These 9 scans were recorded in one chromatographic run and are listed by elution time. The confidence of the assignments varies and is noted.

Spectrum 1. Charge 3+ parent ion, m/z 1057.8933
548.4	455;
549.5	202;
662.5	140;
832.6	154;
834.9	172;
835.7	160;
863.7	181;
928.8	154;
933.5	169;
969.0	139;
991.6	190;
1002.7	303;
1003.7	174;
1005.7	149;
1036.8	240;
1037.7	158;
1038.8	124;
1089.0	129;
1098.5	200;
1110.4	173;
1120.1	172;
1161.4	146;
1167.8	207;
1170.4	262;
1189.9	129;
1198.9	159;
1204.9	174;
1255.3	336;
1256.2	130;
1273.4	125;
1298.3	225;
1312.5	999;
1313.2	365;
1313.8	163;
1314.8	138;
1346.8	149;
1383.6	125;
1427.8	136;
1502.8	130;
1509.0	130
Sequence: (tmtpro)-TPGTWNHITDQIGMFSFTGLNPK(tmtpro) selected as M+1
How sure: confident
Bond coverage: 10 of 22
Matched peaks:
548.4 → y2
549.5 → y2 13C
662.5 → y3
832.6 → y5
834.9 → b12++
863.7 → b13++ or y13-H2O++
928.8 → b14++
933.5 → y6
1002.7 → b15++
1098.5 → b7
1167.8 → y8
1170.4 → b18++
1198.9 → b19++
1255.3 → b20++
1312.5 → b21++
1383.6 → y22++
1427.8 → b10 or y10-H2O
1502.8 → y11

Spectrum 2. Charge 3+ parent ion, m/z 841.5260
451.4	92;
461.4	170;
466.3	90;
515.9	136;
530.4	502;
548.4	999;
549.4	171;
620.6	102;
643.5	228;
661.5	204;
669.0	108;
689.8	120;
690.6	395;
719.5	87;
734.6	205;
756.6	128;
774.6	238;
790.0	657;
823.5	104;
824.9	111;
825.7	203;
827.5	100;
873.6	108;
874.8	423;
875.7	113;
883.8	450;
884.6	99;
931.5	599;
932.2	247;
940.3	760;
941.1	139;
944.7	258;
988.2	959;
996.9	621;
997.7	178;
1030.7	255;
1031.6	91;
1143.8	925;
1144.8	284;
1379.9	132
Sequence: (tmtpro)-VTIAQGGVLPNIQ(-nh3)AVLLPK(tmtpro)
How sure: possible
Also possible: (tmtpro)-VTIAQGGVLPN(-nh3)IQAVLLPK(tmtpro), unlikely
The fragments leave the site open.
Matched peaks for the first candidate:
451.4 → y1
466.3 → b7++
515.9 → b8++
530.4 → y2-H2O
548.4 → y2
549.4 → y2 13C
643.5 → y3-H2O
661.5 → y3
669.0 → b11-H2O++
690.6 → y10++
734.6 → b12++
756.6 → y4-H2O
774.6 → y4
790.0 → b13++
825.7 → b14++
873.6 → y5
874.8 → b15++
931.5 → b16++ or b7
944.7 → y6
988.2 → b17++
1030.7 → b8
1031.6 → b8 13C
1143.8 → b9
1144.8 → b9 13C
1379.9 → y10

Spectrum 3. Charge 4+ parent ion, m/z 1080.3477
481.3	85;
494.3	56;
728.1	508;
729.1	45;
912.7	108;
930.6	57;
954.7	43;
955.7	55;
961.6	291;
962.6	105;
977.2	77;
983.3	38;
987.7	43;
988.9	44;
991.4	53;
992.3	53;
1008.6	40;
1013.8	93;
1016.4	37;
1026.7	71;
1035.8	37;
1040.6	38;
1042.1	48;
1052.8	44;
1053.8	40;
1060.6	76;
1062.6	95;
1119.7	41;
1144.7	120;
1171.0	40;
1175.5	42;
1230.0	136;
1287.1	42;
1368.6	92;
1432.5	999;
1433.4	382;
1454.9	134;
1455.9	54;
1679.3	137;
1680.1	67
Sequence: (tmtpro)-TIQFVDWC(cam)PTGFK(tmtpro)VGINYQPPTVVPGGDLAK(tmtpro) selected as M+1
How sure: probable
Also possible: (tmtpro)-TIQFVDWC(cam)PTGFK(tmtpro)VGIN(deam)YQPPTVVPGGDLAK(tmtpro), unlikely
The 1 Da shift has two readings: isotope or deamidation.
Bond coverage: 11 of 30
Matched peaks for the first candidate:
481.3 → y7++
728.1 → y12++
930.6 → y15++
961.6 → y7
962.6 → y7 13C
988.9 → y23+++
1008.6 → b6
1042.1 → y24+++
1060.6 → y8
1144.7 → b14++
1175.5 → y27+++
1230.0 → b16++
1287.1 → b17++
1368.6 → b18++
1432.5 → b19++
1454.9 → y12
1455.9 → y12 13C
1679.3 → b24++

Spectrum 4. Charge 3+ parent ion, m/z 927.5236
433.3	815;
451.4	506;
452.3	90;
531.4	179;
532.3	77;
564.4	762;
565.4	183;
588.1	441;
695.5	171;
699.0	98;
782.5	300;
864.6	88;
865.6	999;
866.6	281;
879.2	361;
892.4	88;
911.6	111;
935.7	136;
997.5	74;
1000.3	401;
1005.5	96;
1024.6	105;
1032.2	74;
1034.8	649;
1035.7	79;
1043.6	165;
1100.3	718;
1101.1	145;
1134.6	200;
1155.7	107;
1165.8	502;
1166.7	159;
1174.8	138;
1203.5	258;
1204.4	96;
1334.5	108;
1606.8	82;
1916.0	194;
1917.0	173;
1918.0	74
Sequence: (tmtpro)-AGK(tmtpro)PVIC(triox)ATQMLESMIK(tmtpro)
How sure: probable
Bond coverage: 12 of 16
Matched peaks:
433.3 → b2 or y1-H2O
451.4 → y1
452.3 → y1 13C
531.4 → b5++
564.4 → y2
565.4 → y2 13C
588.1 → b6++
695.5 → y3
699.0 → b8++
782.5 → y4
865.6 → b3
866.6 → b3 13C
879.2 → b11++
911.6 → y5
935.7 → b12++
1000.3 → b13++
1024.6 → y6
1034.8 → b14-H2O++
1043.6 → b14++
1100.3 → b15-H2O++
1155.7 → y7
1165.8 → b16++
1174.8 → b6 or y15++
1203.5 → y16++
1606.8 → y11
1916.0 → y14
1917.0 → y14 13C

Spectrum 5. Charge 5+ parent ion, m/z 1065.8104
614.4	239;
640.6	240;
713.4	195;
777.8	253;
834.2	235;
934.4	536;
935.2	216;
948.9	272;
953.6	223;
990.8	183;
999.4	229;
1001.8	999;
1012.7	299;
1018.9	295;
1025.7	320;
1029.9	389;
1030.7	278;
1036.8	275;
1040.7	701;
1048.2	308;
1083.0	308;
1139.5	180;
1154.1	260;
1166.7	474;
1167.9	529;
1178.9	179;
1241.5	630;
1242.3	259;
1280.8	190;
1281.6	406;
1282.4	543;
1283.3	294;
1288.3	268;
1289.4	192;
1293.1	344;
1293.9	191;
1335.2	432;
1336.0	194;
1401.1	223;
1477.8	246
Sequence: (tmtpro)-K(tmtpro)DGNASGTTLLEALDC(cam)ILPPTRPTDK(tmtpro)PLRLPLQDVYK(tmtpro) selected as M+2
How sure: possible
Also possible: (tmtpro)-K(tmtpro)DGN(deam)ASGTTLLEALDC(cam)ILPPTRPTDK(tmtpro)PLRLPLQDVYK(tmtpro) selected as M+1, possible; (tmtpro)-K(tmtpro)DGNASGTTLLEALDC(cam)ILPPTRPTDK(tmtpro)PLRLPLQ(deam)DVYK(tmtpro) selected as M+1, unlikely
The 1 Da shift has two readings: isotope or deamidation.
Matched peaks for the first candidate:
614.4 → y2
640.6 → y8++
713.4 → y3
777.8 → b10++
834.2 → b11++
934.4 → b13++
990.8 → b14++
1048.2 → b15++
1083.0 → b25+++
1166.7 → y7
1241.5 → b18++
1280.8 → b19-H2O++

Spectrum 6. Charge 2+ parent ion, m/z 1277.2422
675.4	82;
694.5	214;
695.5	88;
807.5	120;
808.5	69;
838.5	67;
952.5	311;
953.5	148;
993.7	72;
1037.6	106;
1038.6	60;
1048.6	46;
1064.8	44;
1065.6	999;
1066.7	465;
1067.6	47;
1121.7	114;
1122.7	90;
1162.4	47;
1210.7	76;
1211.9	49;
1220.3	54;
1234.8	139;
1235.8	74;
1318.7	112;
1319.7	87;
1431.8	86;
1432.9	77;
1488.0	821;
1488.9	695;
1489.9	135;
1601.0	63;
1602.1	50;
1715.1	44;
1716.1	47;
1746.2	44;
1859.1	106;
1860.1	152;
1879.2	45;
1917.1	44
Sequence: (tmtpro)-LQEYNIPGVIQSVIGWK(tmtpro) selected as M+1
How sure: confident
Bond coverage: 9 of 16
Matched peaks:
675.4 → b3
694.5 → y3
695.5 → y3 13C
807.5 → y4
808.5 → y4 13C
838.5 → b4
952.5 → b5
953.5 → b5 13C
993.7 → y6
1037.6 → a6
1048.6 → b6-NH3
1065.6 → b6
1066.7 → b6 13C
1121.7 → y7
1122.7 → y7 13C
1234.8 → y8
1235.8 → y8 13C
1318.7 → b9
1319.7 → b9 13C
1431.8 → b10
1432.9 → b10 13C
1488.0 → y11
1488.9 → y11 13C
1601.0 → y12
1602.1 → y12 13C
1715.1 → y13
1716.1 → y13 13C
1746.2 → b13
1859.1 → b14
1860.1 → y14-H2O

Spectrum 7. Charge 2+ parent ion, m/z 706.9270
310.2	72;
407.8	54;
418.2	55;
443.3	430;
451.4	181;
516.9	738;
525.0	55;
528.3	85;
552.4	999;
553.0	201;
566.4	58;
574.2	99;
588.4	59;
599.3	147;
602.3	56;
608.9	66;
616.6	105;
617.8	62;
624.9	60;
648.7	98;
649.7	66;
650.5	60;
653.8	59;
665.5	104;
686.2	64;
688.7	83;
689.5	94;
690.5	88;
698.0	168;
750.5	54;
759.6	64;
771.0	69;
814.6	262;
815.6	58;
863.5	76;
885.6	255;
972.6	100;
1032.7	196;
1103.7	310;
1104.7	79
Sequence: (tmtpro)-ALVLIAFAQY
How sure: confident
Bond coverage: 5 of 9
Matched peaks:
310.2 → y2
528.3 → y4
588.4 → b3
599.3 → y5
698.0 → p-H2O++
814.6 → b5
815.6 → b5 13C
885.6 → b6
1032.7 → b7
1103.7 → b8
1104.7 → b8 13C

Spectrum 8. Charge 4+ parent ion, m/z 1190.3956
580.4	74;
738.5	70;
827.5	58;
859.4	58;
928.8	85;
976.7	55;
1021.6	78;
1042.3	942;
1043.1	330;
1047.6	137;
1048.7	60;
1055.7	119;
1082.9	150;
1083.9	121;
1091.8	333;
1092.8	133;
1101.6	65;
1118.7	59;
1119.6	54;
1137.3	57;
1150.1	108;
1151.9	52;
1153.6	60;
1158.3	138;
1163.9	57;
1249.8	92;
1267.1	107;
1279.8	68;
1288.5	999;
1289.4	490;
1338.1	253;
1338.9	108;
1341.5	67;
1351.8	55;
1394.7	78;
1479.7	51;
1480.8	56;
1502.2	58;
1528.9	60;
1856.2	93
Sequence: (tmtpro)-FDGALNVDLTEFQTN(deam)LVPYPRIHFPLATYAPVISAEK(tmtpro) selected as M+2
How sure: possible
Also possible: (tmtpro)-FDGALN(deam)VDLTEFQTNLVPYPRIHFPLATYAPVISAEK(tmtpro) selected as M+2, unlikely; (tmtpro)-FDGALNVDLTEFQ(deam)TNLVPYPRIHFPLATYAPVISAEK(tmtpro) selected as M+2, unlikely
Matched peaks for the first candidate:
580.4 → y2
738.5 → y4
928.8 → b14++
1021.6 → b7
1047.6 → y7
1048.7 → y7 13C
1118.7 → y8
1249.8 → b9
1479.7 → b11
1480.8 → b11 13C
1502.2 → y24++

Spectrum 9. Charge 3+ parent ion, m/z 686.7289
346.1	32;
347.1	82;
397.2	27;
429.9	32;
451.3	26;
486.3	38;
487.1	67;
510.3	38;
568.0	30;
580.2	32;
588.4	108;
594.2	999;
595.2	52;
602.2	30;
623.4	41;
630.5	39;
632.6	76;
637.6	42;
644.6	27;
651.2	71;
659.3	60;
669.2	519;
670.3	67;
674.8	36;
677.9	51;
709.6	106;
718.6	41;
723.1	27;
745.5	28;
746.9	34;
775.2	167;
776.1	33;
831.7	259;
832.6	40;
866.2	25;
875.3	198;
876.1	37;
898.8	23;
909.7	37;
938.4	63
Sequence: (tmtpro)-DLVILLYETALLSSGF
How sure: probable
Bond coverage: 5 of 15
Matched peaks:
397.2 → y4
510.3 → y5
623.4 → y6
709.6 → b10-H2O++
745.5 → b4
775.2 → b11++
831.7 → b12++
875.3 → b13++

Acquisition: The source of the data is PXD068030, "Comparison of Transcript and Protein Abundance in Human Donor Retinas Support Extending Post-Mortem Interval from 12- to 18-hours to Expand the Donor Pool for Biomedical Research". Origin (species): Homo sapiens. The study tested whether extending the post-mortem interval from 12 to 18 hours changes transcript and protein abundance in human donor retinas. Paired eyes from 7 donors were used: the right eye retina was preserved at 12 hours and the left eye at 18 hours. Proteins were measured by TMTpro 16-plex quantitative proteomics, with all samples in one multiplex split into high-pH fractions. Recorded for this sample: material: retina (macular punch inferior to fovea); mixed in multiplex: post-mortem interval 12 h and 18 h, 7 donors; fraction: high pH fraction 40% acetonitrile. Enzyme: trypsin. The instrument in this experiment was Orbitrap Eclipse; ions were fragmented by CID. Fragment masses are of low resolution, good to about 0.5 m/z.